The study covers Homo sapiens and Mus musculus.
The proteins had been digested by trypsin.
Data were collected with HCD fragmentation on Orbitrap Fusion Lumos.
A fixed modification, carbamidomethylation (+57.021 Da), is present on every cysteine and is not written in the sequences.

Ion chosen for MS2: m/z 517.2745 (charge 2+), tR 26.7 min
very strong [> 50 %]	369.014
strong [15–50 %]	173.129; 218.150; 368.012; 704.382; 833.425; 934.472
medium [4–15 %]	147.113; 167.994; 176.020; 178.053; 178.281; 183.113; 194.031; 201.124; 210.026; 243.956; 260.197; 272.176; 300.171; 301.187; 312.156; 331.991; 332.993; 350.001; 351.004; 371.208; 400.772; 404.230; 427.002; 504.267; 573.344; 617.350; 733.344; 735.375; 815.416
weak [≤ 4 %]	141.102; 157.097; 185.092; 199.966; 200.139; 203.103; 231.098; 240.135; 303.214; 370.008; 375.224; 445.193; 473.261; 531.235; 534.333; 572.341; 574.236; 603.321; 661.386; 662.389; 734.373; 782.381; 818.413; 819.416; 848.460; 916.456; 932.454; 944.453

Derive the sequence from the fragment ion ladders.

For precursor m/z 517.2745 and charge 2+: neutral mass 1032.534 Da.

y ions read from the C-terminal end; the starting point is water plus a proton (19.018):
y1 147.113: +128.095 = K
y2 260.197: +113.084 = L/I
y3 375.224: +115.027 = D
y4 504.267: +129.043 = E
y5 617.350: +113.083 = L/I
y6 704.382: +87.032 = S
y7 833.425: +129.043 = E
y8 934.472: +101.047 = T
From the final y ion to the whole peptide (MH+): 99.07 = V

We match the spectrum to VTESIEDIK, calculated mass 1032.534 Da. The mass differences alone cannot distinguish L from I.

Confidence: 99%
Annotation: {"147.113": "y(1)+", "260.197": "y(2)+", "375.224": "y(3)+", "504.267": "y(4)+", "617.350": "y(5)+", "704.382": "y(6)+", "833.425": "y(7)+", "934.472": "y(8)+", "201.124": "b(2)+", "300.171": "y(5)-H2O++", "815.416": "y(7)-H2O+", "916.456": "y(8)-H2O+", "183.113": "b(2)-H2O+", "312.156": "b(3)-H2O+", "173.129": "a(2)+", "445.193": "SIED internal"}